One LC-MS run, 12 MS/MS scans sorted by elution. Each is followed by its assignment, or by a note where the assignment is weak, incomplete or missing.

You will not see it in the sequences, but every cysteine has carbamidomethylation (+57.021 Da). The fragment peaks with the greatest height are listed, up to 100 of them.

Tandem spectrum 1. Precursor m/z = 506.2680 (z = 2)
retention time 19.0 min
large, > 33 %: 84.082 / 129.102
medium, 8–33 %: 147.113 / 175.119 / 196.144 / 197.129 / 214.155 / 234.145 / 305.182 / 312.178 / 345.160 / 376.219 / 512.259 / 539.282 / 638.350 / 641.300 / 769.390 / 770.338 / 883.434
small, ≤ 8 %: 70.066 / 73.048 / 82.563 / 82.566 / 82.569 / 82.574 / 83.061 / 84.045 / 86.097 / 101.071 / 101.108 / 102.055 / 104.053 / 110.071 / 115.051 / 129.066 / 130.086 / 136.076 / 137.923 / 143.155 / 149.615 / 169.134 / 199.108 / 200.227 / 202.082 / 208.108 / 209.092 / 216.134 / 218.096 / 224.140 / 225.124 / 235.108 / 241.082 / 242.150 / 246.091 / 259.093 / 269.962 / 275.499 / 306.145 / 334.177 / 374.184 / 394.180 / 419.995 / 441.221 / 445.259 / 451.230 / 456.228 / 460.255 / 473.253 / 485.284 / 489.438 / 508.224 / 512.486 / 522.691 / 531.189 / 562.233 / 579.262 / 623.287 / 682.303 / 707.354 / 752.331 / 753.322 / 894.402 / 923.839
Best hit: KNMVYAASK, 0.99
Modified residues: none
Chemical formula: C44H74N12O13S
Source protein: Putative actin-depolymerizing factor (G4VGX1)
Location: 95-103
Taxon: Schistosoma mansoni
Annotation: [(84.082, "immonium K-NH3"), (101.108, "a1"), (104.053, "immonium M"), (129.102, "y1-H2O"), (130.086, "y1-NH3"), (136.076, "immonium Y"), (147.113, "y1"), (216.134, "y2-H2O"), (234.145, "y2"), (305.182, "y3"), (306.145, "internal YAA"), (334.177, "internal VYA"), (345.160, "internal NMV"), (374.184, "b3"), (376.219, "y4"), (394.180, "internal MVY"), (445.259, "a4"), (456.228, "b4-NH3"), (473.253, "b4"), (508.224, "internal NMVY"), (539.282, "y5"), (638.350, "y6"), (707.354, "b6"), (769.390, "y7"), (883.434, "y8")]

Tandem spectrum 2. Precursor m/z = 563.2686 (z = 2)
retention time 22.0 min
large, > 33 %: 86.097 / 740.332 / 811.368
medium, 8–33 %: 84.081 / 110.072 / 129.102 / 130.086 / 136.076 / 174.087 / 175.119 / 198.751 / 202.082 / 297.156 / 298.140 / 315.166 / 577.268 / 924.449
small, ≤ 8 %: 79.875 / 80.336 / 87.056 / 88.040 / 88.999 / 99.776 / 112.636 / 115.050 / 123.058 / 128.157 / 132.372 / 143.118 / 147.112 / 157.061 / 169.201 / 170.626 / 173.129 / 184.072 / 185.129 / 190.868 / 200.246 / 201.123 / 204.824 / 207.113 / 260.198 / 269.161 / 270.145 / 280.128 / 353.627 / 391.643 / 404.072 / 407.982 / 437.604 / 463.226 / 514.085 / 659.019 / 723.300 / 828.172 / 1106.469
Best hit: NSLAYNSNSR, 0.99
Modified residues: none
Chemical formula: C45H72N16O18
Source protein: Transformer-2-related (G4VMJ2)
Location: 271-280
Taxon: Schistosoma mansoni
Annotation: [(86.097, "immonium L/I"), (87.056, "a1"), (136.076, "immonium Y"), (173.129, "internal SL-CO"), (174.087, "a2"), (175.119, "y1"), (184.072, "b2-H2O"), (185.129, "internal LA"), (201.123, "internal SL"), (202.082, "b2"), (297.156, "b3-H2O"), (298.140, "b3-NH3"), (315.166, "b3"), (463.226, "y4"), (577.268, "y5"), (723.300, "y6-NH3"), (740.332, "y6"), (811.368, "y7"), (924.449, "y8")]

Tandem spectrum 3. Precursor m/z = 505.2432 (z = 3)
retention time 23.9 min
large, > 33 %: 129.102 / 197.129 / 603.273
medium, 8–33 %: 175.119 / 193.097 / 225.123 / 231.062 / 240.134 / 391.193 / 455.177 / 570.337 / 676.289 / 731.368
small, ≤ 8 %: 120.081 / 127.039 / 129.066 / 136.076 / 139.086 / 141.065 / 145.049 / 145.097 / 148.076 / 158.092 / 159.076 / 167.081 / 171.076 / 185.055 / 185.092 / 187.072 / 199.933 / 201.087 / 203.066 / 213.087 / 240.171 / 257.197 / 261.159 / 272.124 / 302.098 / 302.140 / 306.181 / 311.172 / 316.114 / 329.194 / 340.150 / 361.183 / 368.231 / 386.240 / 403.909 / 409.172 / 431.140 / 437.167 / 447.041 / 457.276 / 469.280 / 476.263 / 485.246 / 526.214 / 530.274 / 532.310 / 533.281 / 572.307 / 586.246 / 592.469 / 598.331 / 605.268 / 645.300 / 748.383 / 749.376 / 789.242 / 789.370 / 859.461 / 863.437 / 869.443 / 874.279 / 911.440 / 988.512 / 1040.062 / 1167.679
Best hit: [Gln->pyro-Glu]-QLDDAEKKPDSER, 0.99
Modified residues: cyclisation to pyroglutamate on the N-terminus
Chemical formula: C62H100N18O26
Annotation: [(158.092, "y1-NH3"), (159.076, "internal DA-CO"), (175.119, "y1"), (185.055, "internal DS-H2O"), (185.092, "internal PD-CO"), (187.072, "internal DA"), (197.129, "a2"), (201.087, "internal AE"), (203.066, "internal DS"), (213.087, "internal PD"), (225.123, "b2"), (231.062, "internal DD"), (257.197, "internal KK"), (302.098, "internal DDA"), (302.140, "y5^2"), (316.114, "internal DAE"), (340.150, "b3"), (368.231, "internal EKK-H2O"), (386.240, "internal EKK"), (391.193, "y3"), (431.140, "internal DDAE"), (437.167, "b4-H2O"), (455.177, "b4"), (457.276, "internal AEKK"), (469.280, "internal KKPD"), (526.214, "b5"), (530.274, "y9^2"), (586.246, "y5-NH3"), (603.273, "y5"), (645.300, "y11^2"), (731.368, "y6"), (859.461, "y7"), (911.440, "b8"), (988.512, "y8")]

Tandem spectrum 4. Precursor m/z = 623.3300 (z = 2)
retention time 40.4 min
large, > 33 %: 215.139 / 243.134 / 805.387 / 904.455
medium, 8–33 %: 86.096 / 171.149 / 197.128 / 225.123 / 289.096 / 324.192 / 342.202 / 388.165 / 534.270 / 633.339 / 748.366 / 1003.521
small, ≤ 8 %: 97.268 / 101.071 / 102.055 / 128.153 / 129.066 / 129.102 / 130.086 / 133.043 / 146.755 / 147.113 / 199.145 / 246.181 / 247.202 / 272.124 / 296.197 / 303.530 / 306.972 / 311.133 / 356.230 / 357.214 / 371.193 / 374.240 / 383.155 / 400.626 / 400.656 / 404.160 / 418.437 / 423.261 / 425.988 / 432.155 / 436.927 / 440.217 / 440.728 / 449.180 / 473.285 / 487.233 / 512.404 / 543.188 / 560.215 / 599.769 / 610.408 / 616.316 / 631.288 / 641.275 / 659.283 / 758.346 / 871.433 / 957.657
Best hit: EIVVGDVCQVK, 0.99
Modified residues: only the fixed ones
Chemical formula: C53H92N14O18S
Annotation: [(86.096, "immonium L/I"), (101.071, "immonium Q"), (102.055, "a1"), (129.102, "y1-H2O"), (130.086, "y1-NH3"), (133.043, "immonium C(cam)"), (147.113, "y1"), (171.149, "internal VV-CO"), (199.145, "internal VV"), (215.139, "a2"), (225.123, "b2-H2O"), (243.134, "b2"), (246.181, "y2"), (272.124, "internal VGD"), (289.096, "internal CQ"), (324.192, "b3-H2O"), (342.202, "b3"), (356.230, "y3-H2O"), (357.214, "y3-NH3"), (371.193, "internal VVGD"), (374.240, "y3"), (388.165, "internal VCQ"), (423.261, "b4-H2O"), (432.155, "internal GDVC"), (487.233, "internal VCQV"), (534.270, "y4"), (616.316, "y5-NH3"), (633.339, "y5"), (748.366, "y6"), (805.387, "y7"), (904.455, "y8"), (1003.521, "y9")]

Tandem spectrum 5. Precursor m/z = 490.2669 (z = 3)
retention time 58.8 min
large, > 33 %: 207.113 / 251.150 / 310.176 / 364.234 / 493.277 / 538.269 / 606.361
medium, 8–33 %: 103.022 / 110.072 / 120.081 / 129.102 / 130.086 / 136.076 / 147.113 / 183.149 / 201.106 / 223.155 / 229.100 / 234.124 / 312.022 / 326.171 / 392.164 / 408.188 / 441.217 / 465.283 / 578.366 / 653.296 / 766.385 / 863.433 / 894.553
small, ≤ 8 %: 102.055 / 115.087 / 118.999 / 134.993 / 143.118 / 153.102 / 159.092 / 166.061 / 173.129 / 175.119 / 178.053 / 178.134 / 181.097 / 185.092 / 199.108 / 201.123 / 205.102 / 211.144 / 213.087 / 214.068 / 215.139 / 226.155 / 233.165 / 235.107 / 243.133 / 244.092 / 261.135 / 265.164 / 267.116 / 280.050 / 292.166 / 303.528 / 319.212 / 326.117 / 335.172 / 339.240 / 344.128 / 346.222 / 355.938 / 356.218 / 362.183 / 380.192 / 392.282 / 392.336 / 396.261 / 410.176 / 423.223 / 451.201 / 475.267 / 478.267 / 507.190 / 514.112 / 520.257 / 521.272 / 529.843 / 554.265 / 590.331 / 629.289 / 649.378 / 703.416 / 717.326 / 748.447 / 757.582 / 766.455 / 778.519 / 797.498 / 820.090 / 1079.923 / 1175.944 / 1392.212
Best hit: LHIEIPIDPMYK, 0.99
Modified residues: none
Chemical formula: C69H109N15O18S
Source protein: SHSP domain-containing protein (A0A5K4F2Q3)
Location: 270-281
Taxon: Schistosoma mansoni
Annotation: [(102.055, "immonium E"), (110.072, "immonium H"), (129.102, "y1-H2O"), (130.086, "y1-NH3"), (136.076, "immonium Y"), (147.113, "y1"), (183.149, "internal IP-CO"), (185.092, "internal DP-CO"), (201.106, "internal PM-CO"), (211.144, "internal IP"), (213.087, "internal DP"), (215.139, "internal IE-CO"), (223.155, "a2"), (229.100, "internal PM"), (243.133, "internal IE"), (251.150, "b2"), (292.166, "y2-H2O"), (310.176, "y2"), (326.171, "internal PID"), (344.128, "internal DPM"), (346.222, "b3-H2O"), (356.218, "internal IEI"), (362.183, "internal HIE-H2O"), (364.234, "b3"), (380.192, "internal HIE"), (392.164, "internal PMY"), (423.223, "internal PIDP"), (441.217, "y3"), (465.283, "a4"), (475.267, "b4-H2O"), (493.277, "b4"), (507.190, "internal DPMY"), (520.257, "y4-H2O"), (538.269, "y4"), (554.265, "internal PIDPM"), (578.366, "a5"), (606.361, "b5"), (653.296, "y5"), (703.416, "b6"), (717.326, "internal PIDPMY"), (766.385, "y6"), (863.433, "y7")]

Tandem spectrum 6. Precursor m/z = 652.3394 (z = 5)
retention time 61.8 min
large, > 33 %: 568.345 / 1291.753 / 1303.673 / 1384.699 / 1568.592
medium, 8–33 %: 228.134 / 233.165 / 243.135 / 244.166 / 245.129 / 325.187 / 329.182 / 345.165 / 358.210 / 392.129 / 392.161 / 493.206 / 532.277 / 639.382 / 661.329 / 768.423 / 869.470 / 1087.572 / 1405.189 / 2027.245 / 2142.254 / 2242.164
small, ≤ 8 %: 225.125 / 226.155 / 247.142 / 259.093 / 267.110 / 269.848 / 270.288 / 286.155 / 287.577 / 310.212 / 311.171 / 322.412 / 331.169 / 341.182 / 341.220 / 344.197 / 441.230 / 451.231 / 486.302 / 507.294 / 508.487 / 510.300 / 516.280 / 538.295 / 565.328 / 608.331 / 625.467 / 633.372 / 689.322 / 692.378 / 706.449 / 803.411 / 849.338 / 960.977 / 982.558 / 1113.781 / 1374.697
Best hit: LNLNTIPTIEEVNMYKPDGTMIHFKNPK, 0.90
Modified residues: none
Chemical formula: C146H233N37O43S2
Source protein: Transcription factor BTF3 (G4VLL3)
Location: 54-81
Taxon: Schistosoma mansoni
Annotation: [(226.155, "y2-H2O"), (228.134, "b2"), (244.166, "y2"), (341.182, "y3-NH3"), (341.220, "b3"), (358.210, "y3"), (486.302, "y4"), (538.295, "b5-H2O"), (633.372, "y5"), (960.977, "y16^2"), (1384.699, "y12")]

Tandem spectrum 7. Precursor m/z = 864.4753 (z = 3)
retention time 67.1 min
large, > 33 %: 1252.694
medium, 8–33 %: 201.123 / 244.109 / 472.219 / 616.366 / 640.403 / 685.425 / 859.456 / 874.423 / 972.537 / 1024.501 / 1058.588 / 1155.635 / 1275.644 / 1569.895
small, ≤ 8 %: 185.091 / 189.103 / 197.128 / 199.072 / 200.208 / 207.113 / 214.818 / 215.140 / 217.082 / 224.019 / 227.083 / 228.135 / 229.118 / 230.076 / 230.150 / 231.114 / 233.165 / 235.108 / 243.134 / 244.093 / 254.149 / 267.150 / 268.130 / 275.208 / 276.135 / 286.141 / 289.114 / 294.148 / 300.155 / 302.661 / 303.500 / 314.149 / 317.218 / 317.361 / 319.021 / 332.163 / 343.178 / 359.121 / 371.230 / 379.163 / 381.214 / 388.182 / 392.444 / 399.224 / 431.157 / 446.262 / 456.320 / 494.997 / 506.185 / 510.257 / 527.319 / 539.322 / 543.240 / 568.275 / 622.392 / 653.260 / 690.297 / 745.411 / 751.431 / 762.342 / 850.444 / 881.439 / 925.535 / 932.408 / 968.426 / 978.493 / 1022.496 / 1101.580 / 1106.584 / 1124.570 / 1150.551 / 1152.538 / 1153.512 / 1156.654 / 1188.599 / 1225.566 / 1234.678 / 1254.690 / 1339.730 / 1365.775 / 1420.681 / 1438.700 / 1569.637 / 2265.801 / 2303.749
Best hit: DIWGVEPSTIKLPPPFEPAIEKK, 0.85
Modified residues: none
Chemical formula: C123H191N27O34
Source protein: Alpha-1,4 glucan phosphorylase (A0A3Q0KNL7)
Location: 819-841
Taxon: Schistosoma mansoni
Annotation: [(201.123, "a2"), (229.118, "b2"), (268.130, "internal GVE-H2O"), (275.208, "y2"), (286.141, "internal GVE"), (343.178, "internal WGV"), (371.230, "internal IEK"), (399.224, "y7-NH3^2"), (456.320, "internal TIKL"), (472.219, "b4"), (527.319, "internal PSTIK"), (539.322, "internal PAIEK"), (568.275, "internal PPPFE"), (640.403, "internal PSTIKL"), (685.425, "y6"), (1058.588, "y9"), (1155.635, "y10"), (1234.678, "y11-H2O"), (1252.694, "y11"), (1339.730, "b12"), (1365.775, "y12")]
Looks chimeric with: FFDNEISSNVYSSEINEGLEVAK/3 at m/z 864.41, with y3 317.218, y4 446.262, y6 616.366, b5 653.260, y7 745.411, y8 859.456, y9 972.537, y10 1101.580, b10 1153.512, y12 1275.644, y13 1438.700

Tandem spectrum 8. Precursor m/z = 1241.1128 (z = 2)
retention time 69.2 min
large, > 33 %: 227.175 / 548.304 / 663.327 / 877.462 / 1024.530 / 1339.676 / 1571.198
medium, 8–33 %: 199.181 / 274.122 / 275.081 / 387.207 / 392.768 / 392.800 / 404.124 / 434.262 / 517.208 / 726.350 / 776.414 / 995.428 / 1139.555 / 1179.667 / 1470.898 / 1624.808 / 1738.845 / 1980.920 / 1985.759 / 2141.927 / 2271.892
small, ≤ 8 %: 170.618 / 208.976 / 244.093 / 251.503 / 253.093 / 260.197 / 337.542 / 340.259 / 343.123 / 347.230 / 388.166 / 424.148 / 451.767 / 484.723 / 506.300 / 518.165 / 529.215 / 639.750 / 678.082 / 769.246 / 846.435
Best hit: ILICNENGDLVTDFTLDNSSIK, 0.99
Modified residues: only the fixed ones
Chemical formula: C106H173N27O39S
Annotation: [(199.181, "a2"), (227.175, "b2"), (244.093, "internal NE"), (260.197, "y2"), (274.122, "internal IC"), (275.081, "internal CN"), (340.259, "b3"), (347.230, "y3"), (387.207, "internal LIC"), (388.166, "internal ICN"), (404.124, "internal CNE"), (434.262, "y4"), (517.208, "internal ICNE"), (518.165, "internal CNEN"), (548.304, "y5"), (663.327, "y6"), (726.350, "b6-NH3"), (776.414, "y7"), (877.462, "y8"), (1024.530, "y9"), (1139.555, "y10"), (1339.676, "y12"), (1624.808, "y15"), (1738.845, "y16")]

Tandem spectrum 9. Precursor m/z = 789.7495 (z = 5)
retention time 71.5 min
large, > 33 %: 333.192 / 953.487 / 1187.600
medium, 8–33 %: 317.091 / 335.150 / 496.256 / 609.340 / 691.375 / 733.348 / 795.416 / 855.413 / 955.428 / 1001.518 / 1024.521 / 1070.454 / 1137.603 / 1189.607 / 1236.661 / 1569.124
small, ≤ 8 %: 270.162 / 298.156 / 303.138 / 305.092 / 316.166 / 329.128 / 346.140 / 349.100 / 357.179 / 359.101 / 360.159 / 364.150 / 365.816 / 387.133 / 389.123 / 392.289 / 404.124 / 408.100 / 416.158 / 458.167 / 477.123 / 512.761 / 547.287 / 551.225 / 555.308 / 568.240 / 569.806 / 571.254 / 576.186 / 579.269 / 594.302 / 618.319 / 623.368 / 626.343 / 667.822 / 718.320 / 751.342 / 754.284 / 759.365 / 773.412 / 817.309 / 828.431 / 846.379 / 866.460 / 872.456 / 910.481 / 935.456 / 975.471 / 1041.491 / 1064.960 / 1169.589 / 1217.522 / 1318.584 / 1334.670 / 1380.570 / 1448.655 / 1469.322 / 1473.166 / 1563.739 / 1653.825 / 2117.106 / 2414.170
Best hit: HKPFLSAENLVSCCSSCGMGCNGGFPHSAWLYWK, 0.90
Modified residues: only the fixed ones
Chemical formula: C173H250N48O49S5
Source protein: Cathepsin B-like cysteine proteinase (cb2, Q95PM1)
Location: 143-176
Taxon: Schistosoma mansoni
Annotation: [(305.092, "internal SCG"), (316.166, "y2-NH3"), (333.192, "y2"), (349.100, "internal CGM"), (357.179, "internal ENL"), (389.123, "internal GCNG"), (408.100, "internal SCC"), (496.256, "y3"), (512.761, "b9^2"), (579.269, "internal PHSAW"), (594.302, "y9^2"), (609.340, "y4"), (623.368, "b5"), (795.416, "y5"), (866.460, "y6"), (910.481, "b8"), (953.487, "y7"), (1024.521, "b9"), (1137.603, "b10"), (1169.589, "y9-H2O"), (1187.600, "y9"), (1236.661, "b11"), (1334.670, "y10")]
Looks chimeric with: RGPPFAFVEFEDELDASDAVR/3 at m/z 789.71, with y5 547.287, y6 618.319, b6 626.343, y7 733.348, b7 773.412, y9 975.471, b9 1001.518

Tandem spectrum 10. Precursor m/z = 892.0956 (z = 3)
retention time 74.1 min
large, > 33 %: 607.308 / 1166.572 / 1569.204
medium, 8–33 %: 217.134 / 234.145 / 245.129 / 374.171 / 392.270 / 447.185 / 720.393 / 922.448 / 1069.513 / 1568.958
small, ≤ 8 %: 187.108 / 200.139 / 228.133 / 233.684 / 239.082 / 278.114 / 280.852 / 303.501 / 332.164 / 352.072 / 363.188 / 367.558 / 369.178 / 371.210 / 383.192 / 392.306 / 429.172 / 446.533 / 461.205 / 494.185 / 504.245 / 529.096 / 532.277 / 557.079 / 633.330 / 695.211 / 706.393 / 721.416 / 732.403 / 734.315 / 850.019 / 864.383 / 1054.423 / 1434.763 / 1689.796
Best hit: ALWSENYVVSSGNTPFSDIPFESK, 0.90
Modified residues: none
Chemical formula: C122H176N28O40
Source protein: 4'-phosphopantetheine phosphatase (G4VQ30)
Location: 376-399
Taxon: Schistosoma mansoni
Annotation: [(187.108, "internal VS"), (217.134, "internal PF-CO"), (234.145, "y2"), (245.129, "internal PF"), (278.114, "internal NY"), (363.188, "y3"), (371.210, "b3"), (374.171, "internal PFE"), (447.185, "internal PFSD"), (461.205, "internal PFES"), (494.185, "internal SENY"), (607.308, "y5"), (720.393, "y6"), (864.383, "b7"), (922.448, "y8"), (1069.513, "y9"), (1166.572, "y10")]

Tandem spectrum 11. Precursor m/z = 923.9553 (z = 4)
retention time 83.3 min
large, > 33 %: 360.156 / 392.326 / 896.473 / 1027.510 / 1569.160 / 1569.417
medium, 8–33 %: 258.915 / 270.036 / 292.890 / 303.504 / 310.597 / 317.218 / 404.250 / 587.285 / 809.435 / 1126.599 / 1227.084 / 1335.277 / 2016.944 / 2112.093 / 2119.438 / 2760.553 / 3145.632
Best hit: IVGNPFDLNTTQGPQVDEHQFQTVMSYIESGIK, 0.60
Annotation: [(317.218, "y3"), (360.156, "internal PFD"), (404.250, "y4"), (587.285, "internal PFDLN"), (809.435, "y7"), (896.473, "y8"), (1027.510, "y9")]

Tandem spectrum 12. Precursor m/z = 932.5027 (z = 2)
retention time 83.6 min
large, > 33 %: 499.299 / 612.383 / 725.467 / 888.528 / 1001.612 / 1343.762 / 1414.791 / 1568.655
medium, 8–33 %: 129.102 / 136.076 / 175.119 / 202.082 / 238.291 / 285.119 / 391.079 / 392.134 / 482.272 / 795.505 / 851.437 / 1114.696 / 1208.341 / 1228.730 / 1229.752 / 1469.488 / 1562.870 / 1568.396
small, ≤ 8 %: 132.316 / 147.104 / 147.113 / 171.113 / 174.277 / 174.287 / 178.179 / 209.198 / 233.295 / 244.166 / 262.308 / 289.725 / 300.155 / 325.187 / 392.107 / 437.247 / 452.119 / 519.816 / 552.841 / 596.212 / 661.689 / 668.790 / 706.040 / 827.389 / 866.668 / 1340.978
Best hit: NSTFADNLLYLLPNLR, 0.99
Modified residues: none
Chemical formula: C85H134N22O25
Source protein: Transmembrane protein (A0A3Q0KSY7)
Location: 305-320
Taxon: Schistosoma mansoni
Annotation: [(136.076, "immonium Y"), (175.119, "y1"), (202.082, "b2"), (285.119, "b3-H2O"), (325.187, "internal LPN"), (482.272, "y4-NH3"), (499.299, "y4"), (612.383, "y5"), (725.467, "y6"), (888.528, "y7"), (1001.612, "y8"), (1114.696, "y9"), (1228.730, "y10"), (1343.762, "y11"), (1414.791, "y12")]

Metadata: Sampled organism(s): Schistosoma mansoni. Sample conditions: material: esophageal fragment; time: adult, 45 days after mouse infection. Protease for the digest: trypsin.